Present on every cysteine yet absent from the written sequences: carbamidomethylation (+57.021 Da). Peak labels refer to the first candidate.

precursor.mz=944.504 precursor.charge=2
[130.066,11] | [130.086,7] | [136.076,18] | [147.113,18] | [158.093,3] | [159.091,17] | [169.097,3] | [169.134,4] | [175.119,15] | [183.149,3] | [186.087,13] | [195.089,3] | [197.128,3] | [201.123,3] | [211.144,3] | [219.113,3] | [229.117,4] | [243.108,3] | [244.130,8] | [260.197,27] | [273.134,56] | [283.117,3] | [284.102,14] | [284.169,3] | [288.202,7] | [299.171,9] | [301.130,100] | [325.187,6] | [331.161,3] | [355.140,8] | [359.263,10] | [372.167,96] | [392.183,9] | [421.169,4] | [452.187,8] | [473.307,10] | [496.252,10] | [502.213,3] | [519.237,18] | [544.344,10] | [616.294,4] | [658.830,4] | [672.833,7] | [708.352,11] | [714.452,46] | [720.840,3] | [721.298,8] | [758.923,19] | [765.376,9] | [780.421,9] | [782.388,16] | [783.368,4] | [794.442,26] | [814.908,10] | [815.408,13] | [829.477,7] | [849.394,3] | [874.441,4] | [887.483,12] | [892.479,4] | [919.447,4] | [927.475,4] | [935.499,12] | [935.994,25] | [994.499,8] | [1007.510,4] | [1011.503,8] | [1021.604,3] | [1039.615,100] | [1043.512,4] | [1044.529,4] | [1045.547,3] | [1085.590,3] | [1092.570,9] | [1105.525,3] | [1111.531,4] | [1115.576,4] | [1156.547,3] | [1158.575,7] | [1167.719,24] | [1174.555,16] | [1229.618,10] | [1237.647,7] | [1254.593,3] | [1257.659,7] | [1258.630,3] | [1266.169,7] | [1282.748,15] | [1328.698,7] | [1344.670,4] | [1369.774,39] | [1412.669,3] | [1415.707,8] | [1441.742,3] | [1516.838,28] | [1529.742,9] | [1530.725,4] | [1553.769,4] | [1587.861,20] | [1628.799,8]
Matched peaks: 130.086 y1-NH3 | 147.113 y1 | 158.093 internal-AN-CO | 159.091 immonium W | 183.149 internal-PL-CO | 186.087 internal-AN | 201.123 internal-LD-CO | 211.144 internal-PL | 219.113 internal-AF | 229.117 internal-LD | 244.130 internal-DK | 260.197 y2 | 273.134 a2 | 283.117 b2-H2O | 284.102 b2-NH3 | 299.171 internal-LAN | 301.130 b2 | 331.161 internal-SDK | 355.140 b3-NH3 | 359.263 y3 | 372.167 b3 | 473.307 y4 | 502.213 b4-NH3 | 519.237 b4 | 544.344 y5 | 616.294 b11++ | 672.833 b12++ | 708.352 b13++ | 714.452 y7 | 721.298 b6 | 758.923 y14++ | 765.376 b14++ | 794.442 y15++ | 814.908 b15++ | 815.408 b15++ isotope | 829.477 y8 | 849.394 b7 | 887.483 y16++ | 935.499 p-H2O++ | 935.994 p-NH3++ | 1021.604 y10-H2O | 1039.615 y10 | 1156.547 b10-H2O | 1167.719 y11 | 1174.555 b10 | 1282.748 y12 | 1344.670 b12 | 1369.774 y13 | 1415.707 b13 | 1516.838 y14 | 1529.742 b14 | 1587.861 y15 | 1628.799 b15
Call: NWAFSDKPLDGLANVLK
Estimated probability: 99%
Also possible: none
PTMs: none
Chemical formula: C87H134N22O25
Calculated monoisotopic mass: 1886.9890 Da
Bond coverage: 15 of 16
Neutral mass: 1886.993 Da
Residues the ladder does not order: P8-L9

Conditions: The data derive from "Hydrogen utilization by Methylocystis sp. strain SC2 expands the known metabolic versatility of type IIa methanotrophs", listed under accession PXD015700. Organism(s): Methylocystis hydrogenophila. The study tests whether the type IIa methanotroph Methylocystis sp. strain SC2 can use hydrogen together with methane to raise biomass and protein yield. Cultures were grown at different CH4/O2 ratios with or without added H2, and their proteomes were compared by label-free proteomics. The digesting enzyme was trypsin. The measurements were made on Q Exactive.